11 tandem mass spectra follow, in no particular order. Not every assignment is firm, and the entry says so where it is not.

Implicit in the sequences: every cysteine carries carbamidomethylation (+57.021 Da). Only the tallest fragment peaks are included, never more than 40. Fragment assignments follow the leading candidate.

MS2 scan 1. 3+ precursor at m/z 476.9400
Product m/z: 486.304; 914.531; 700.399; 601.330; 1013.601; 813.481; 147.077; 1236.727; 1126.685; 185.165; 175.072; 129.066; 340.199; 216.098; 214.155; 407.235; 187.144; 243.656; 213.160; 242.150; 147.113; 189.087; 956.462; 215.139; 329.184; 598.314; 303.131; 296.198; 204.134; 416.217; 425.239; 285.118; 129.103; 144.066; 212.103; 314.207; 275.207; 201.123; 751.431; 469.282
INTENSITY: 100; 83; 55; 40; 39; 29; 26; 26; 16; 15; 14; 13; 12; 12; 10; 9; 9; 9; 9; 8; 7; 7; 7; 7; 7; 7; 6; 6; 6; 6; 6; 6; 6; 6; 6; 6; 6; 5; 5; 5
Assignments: 147.113 (y1 +K); 275.207 (y2 +K); 486.304 (y4 +PN); 243.656 (y4^2); 601.330 (y5 +D); 700.399 (y6 +V); 813.481 (y7 +L); 914.531 (y8 +T); 1013.601 (y9 +V); 1126.685 (y10 +L); 175.072 (b2 +SS); 303.131 (b3 +Q); 416.217 (b4 +L); 129.103 (y1-H2O); 469.282 (y4-NH3); 1236.727 (y11-H2O); 285.118 (b3-H2O); 147.077 (a2); 185.165 (internal LV-CO); 187.144 (internal TL-CO); 201.123 (internal VT); 212.103 (internal PN); 213.160 (internal LV); 214.155 (internal QL-CO); 215.139 (internal TL); 216.098 (internal SQ); 242.150 (internal QL); 296.198 (internal LVT-H2O); 314.207 (internal LVT); 329.184 (internal SQL); 340.199 (internal PNK); 425.239 (internal LVDP)
Ranked matches:
- SSQLVTLVDPNKK 0.99
Formula: C62H109N17O21
Monoisotopic mass: 1427.7984 Da
Cleavages seen: 10 of 12
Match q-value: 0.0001

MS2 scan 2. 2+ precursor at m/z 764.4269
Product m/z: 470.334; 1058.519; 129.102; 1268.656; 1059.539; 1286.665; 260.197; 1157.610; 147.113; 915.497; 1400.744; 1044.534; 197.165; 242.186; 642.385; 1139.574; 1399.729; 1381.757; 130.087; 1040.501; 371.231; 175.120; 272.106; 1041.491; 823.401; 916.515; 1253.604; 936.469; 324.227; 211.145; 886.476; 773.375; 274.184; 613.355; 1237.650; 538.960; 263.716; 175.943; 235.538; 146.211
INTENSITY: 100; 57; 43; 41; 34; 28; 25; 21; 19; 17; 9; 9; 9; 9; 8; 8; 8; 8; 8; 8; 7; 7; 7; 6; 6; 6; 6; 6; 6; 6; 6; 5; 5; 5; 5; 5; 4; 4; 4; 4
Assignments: 147.113 (y1 +K); 260.197 (y2 +L); 470.334 (y4 +PL); 642.385 (y6 +GD); 915.497 (y8 +CL); 1044.534 (y9 +E); 1157.610 (y10 +L); 1286.665 (y11 +E); 242.186 (b2 +KL); 371.231 (b3 +E); 613.355 (b5 +LE); 886.476 (b7 +CL); 1058.519 (b9 +GD); 1268.656 (b11 +PL); 129.102 (y1-H2O); 130.087 (y1-NH3); 1040.501 (b9-H2O); 1041.491 (b9-NH3); 211.145 (internal PL); 324.227 (internal PLL)
Ranked matches:
- KLELECLGDPLLK 0.99
Formula: C68H118N16O21S
Monoisotopic mass: 1526.8378 Da
Cleavages seen: 8 of 12
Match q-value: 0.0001

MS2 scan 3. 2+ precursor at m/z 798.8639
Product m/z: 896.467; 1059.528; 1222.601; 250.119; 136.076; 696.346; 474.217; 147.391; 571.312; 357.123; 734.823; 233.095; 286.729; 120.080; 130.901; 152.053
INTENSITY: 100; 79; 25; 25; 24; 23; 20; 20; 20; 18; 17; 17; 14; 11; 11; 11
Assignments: 696.346 (y6); 896.467 (y8 +TV); 1059.528 (y9 +Y); 1222.601 (y10 +Y); 357.123 (b3-H2O); 233.095 (a2); 120.080 (imm(F)); 136.076 (imm(Y))
Ranked matches:
- EMNYYTVMFGVSR 0.90
Formula: C71H105N17O21S2
Monoisotopic mass: 1595.7112 Da
Cleavages seen: 4 of 12
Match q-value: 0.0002

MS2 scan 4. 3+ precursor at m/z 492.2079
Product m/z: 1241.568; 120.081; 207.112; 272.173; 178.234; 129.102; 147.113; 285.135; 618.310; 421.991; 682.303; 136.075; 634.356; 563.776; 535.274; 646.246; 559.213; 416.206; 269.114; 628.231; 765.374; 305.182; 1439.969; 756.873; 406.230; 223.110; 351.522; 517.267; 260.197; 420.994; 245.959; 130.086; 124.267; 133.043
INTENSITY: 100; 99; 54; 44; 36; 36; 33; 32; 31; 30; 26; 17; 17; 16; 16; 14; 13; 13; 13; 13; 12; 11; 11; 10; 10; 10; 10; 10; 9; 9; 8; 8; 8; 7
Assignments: 147.113 (y1 +K); 305.182 (y3 +SA); 406.230 (y4 +T); 535.274 (y5 +E); 682.303 (y6 +M(ox)); 285.135 (b2 +HF); 559.213 (b4 +NC); 646.246 (b5 +S); 129.102 (y1-H2O); 130.086 (y1-NH3); 517.267 (y5-H2O); 618.310 (y6-CH4SO); 765.374 (y7-CH4SO); 628.231 (b5-H2O); 120.081 (imm(F)); 133.043 (imm(C(cam)))
Ranked matches:
- HFNCSFM(ox)ETSAK 0.99
Formula: C62H91N17O21S2
Monoisotopic mass: 1473.6017 Da
Cleavages seen: 8 of 11
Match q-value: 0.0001

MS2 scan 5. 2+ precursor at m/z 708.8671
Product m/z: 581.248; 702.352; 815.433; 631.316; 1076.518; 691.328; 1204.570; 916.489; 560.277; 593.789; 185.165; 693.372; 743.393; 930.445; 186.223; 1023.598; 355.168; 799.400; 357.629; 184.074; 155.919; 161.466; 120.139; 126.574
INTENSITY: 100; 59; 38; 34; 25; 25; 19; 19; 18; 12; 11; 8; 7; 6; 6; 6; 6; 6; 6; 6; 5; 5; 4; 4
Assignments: 560.277 (y6); 631.316 (y7 +A); 702.352 (y8 +A); 815.433 (y9 +L); 916.489 (y10 +T); 1076.518 (y11 +C); 1204.570 (y12 +Q); 593.789 (y12-H2O^2); 185.165 (a2)
Ranked matches:
- LVQCTLAAGEAGAR 0.99
Formula: C58H101N19O20S
Monoisotopic mass: 1415.7191 Da
Cleavages seen: 7 of 13
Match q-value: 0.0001

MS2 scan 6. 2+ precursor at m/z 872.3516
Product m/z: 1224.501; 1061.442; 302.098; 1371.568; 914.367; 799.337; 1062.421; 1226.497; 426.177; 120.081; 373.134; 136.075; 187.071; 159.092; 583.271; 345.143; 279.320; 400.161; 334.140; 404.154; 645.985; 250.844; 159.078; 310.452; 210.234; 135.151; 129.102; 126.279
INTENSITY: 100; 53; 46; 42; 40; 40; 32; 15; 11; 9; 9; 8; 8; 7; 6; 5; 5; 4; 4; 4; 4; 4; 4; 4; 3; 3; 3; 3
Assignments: 583.271 (y4); 799.337 (y6 +SE); 914.367 (y7 +D); 1061.442 (y8 +F); 1224.501 (y9 +Y); 1371.568 (y10 +F); 187.071 (b2 +AD); 302.098 (b3 +D); 373.134 (b4 +A); 159.078 (a2); 345.143 (a4); 334.140 (internal DAF); 120.081 (imm(F)); 136.075 (imm(Y))
Ranked matches:
- ADDAFYFDSEFTCR 0.99
Formula: C77H102N18O27S
Monoisotopic mass: 1742.6883 Da
Cleavages seen: 8 of 13
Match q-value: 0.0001

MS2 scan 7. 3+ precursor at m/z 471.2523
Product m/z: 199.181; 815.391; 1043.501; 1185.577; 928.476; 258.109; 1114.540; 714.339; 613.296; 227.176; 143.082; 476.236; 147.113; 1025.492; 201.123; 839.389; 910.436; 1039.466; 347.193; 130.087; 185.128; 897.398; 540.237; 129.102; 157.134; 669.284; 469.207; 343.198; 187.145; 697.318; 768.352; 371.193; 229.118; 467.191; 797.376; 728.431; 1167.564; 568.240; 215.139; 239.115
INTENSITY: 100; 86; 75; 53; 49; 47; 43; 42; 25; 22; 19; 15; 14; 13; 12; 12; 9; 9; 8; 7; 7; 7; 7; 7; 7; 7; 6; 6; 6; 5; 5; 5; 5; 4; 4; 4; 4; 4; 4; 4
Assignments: 147.113 (y1 +K); 347.193 (y3 +AE); 476.236 (y4 +E); 613.296 (y5 +H); 714.339 (y6 +T); 815.391 (y7 +T); 928.476 (y8 +L); 1043.501 (y9 +D); 1114.540 (y10 +A); 1185.577 (y11 +A); 227.176 (b2 +LI); 129.102 (y1-H2O); 130.087 (y1-NH3); 697.318 (y6-NH3); 797.376 (y7-H2O); 1025.492 (y9-H2O); 1167.564 (y11-H2O); 199.181 (a2); 143.082 (internal AA); 157.134 (internal IA-CO); 185.128 (internal IA); 187.145 (internal LT-CO); 201.123 (internal DL-CO); 215.139 (internal LT); 229.118 (internal DL); 239.115 (internal TH); 258.109 (internal AAD); 371.193 (internal IAAD); 467.191 (internal HEAE); 469.207 (internal TTHE)
Ranked matches:
- LIAADLTTHEAEK 0.99
Formula: C61H102N16O22
Monoisotopic mass: 1410.7355 Da
Cleavages seen: 10 of 12
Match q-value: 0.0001

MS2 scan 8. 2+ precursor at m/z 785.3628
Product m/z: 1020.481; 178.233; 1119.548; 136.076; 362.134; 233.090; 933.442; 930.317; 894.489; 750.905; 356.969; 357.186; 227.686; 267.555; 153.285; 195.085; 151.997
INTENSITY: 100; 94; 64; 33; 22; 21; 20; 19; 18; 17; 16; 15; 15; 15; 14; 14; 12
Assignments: 933.442 (y8); 1020.481 (y9 +S); 1119.548 (y10 +V); 233.090 (b2-H2O); 362.134 (b3-H2O); 136.076 (imm(Y))
Ranked matches:
- YSEAVSGNVHTYDK 0.60

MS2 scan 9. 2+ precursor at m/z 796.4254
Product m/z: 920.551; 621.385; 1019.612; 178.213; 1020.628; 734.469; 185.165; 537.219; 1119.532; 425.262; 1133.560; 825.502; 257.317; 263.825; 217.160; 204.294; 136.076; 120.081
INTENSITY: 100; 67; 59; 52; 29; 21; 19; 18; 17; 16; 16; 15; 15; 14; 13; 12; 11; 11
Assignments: 425.262 (y3 +LHR); 621.385 (y5 +PV); 734.469 (y6 +L); 920.551 (y7 +W); 1019.612 (y8 +V)
Ranked matches:
- EPQSMVWLPVLHR 0.90
Formula: C73H114N20O18S
Monoisotopic mass: 1590.8341 Da
Cleavages seen: 5 of 12
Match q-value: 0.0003

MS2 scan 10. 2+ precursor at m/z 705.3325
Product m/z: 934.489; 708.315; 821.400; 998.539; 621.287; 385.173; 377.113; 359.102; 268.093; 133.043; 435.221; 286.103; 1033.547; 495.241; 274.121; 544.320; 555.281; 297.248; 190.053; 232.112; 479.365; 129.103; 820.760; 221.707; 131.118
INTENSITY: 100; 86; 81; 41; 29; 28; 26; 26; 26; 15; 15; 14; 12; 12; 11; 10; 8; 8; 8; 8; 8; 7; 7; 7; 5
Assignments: 435.221 (y5); 621.287 (y7 +GE); 708.315 (y8 +S); 821.400 (y9 +I); 934.489 (y10 +L); 1033.547 (y11 +V); 377.113 (b3 +DTC); 129.103 (y1-H2O); 359.102 (b3-H2O); 133.043 (imm(C(cam)))
Ranked matches:
- DTCVLISGESGSGK 0.90
Formula: C56H96N16O24S
Monoisotopic mass: 1408.6504 Da
Cleavages seen: 6 of 13
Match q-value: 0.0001

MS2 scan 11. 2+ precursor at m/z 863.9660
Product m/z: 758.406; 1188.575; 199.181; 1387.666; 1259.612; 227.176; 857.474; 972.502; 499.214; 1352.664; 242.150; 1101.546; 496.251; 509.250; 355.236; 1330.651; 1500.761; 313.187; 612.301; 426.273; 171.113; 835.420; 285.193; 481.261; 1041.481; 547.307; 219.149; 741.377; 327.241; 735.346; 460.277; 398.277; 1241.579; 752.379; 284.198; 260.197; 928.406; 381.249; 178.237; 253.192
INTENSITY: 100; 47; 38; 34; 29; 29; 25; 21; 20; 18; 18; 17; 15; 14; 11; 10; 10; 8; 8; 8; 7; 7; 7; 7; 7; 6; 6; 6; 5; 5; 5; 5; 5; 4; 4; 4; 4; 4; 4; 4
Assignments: 260.197 (y2 +IK); 460.277 (y4 +AE); 547.307 (y5 +S); 758.406 (y7 +PN); 857.474 (y8 +V); 972.502 (y9 +D); 1101.546 (y10 +E); 1188.575 (y11 +S); 1259.612 (y12 +A); 1330.651 (y13 +A); 1387.666 (y14 +G); 1500.761 (y15 +L); 227.176 (b2 +LI); 741.377 (y7-NH3); 199.181 (a2); 171.113 (internal LG); 242.150 (internal LGA); 284.198 (internal ILG); 313.187 (internal LGAA); 355.236 (internal ILGA); 499.214 (internal PNSAE); 612.301 (internal PNSAEI)
Ranked matches:
- LILGAASEDVPNSAEIK 0.99
Formula: C75H127N19O27
Monoisotopic mass: 1725.9149 Da
Cleavages seen: 12 of 16
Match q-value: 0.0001

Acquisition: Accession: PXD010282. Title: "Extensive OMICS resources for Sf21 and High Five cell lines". Organisms in this study: Spodoptera frugiperda and Trichoplusia ni. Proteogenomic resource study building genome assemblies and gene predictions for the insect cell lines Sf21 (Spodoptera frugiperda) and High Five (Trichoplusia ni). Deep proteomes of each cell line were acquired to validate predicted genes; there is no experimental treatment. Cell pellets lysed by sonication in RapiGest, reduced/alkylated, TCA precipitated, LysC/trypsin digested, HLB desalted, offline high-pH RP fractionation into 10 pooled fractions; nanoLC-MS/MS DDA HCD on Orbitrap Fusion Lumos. The proteins were cleaved with trypsin. Multiply charged fragments may be listed at their singly charged m/z, since the data were charge-deconvoluted.